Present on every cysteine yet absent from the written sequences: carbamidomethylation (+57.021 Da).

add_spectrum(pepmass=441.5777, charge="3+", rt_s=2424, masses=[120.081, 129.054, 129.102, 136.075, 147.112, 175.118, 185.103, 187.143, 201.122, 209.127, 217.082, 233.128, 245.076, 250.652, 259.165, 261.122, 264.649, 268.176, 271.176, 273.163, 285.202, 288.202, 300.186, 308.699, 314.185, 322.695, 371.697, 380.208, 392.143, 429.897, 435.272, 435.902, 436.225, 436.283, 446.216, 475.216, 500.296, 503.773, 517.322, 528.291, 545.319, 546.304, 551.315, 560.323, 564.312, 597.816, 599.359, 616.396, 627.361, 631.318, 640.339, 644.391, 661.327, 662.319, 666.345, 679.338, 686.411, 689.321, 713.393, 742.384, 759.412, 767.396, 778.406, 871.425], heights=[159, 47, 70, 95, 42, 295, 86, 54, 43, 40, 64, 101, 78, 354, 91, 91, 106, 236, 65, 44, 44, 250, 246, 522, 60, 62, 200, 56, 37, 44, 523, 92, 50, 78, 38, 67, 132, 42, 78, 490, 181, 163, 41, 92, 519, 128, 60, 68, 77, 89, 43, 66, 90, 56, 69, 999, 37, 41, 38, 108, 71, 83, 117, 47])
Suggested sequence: KRPYVDEFLR
Confidence: 0.99
Mods: none
Chemical formula: C61H95N17O16
Theoretical neutral mass: 1321.7143 Da
Matched intensity: 70%
Cleavages seen: 8 of 9
From protein: Carboxy-terminal domain RNA polymerase II polypeptide A small phosphatase 2 (CTDSP2, O14595)
Position in protein: 142-151
Taxon: Homo sapiens
Peaks accounted for: 175.118 is y(1), 288.202 is y(2), 435.272 is y(3), 564.312 is y(4), 679.338 is y(5), 778.406 is y(6), 597.816 is y(9)++, 285.202 is b(2), 545.319 is b(4), 273.163 is b(4)++, 644.391 is b(5), 322.695 is b(5)++, 759.412 is b(6), 380.208 is b(6)++, 271.176 is y(2)-NH3, 546.304 is y(4)-H2O, 661.327 is y(5)-H2O, 662.319 is y(5)-NH3, 268.176 is b(2)-NH3, 528.291 is b(4)-NH3, 264.649 is b(4)-NH3++, 627.361 is b(5)-NH3, 314.185 is b(5)-NH3++, 742.384 is b(6)-NH3, 371.697 is b(6)-NH3++, 871.425 is b(7)-NH3, 517.322 is a(4), 616.396 is a(5), 435.902 is p-NH3+++, 217.082 is int DE-CO, 233.128 is int PY-CO, 245.076 is int DE, 261.122 is int PY, 392.143 is int DEF, 475.216 is int PYVD, 120.081 is immonium F, 136.075 is immonium Y

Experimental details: This sample is of Homo sapiens origin. The fragmentation method was HCD.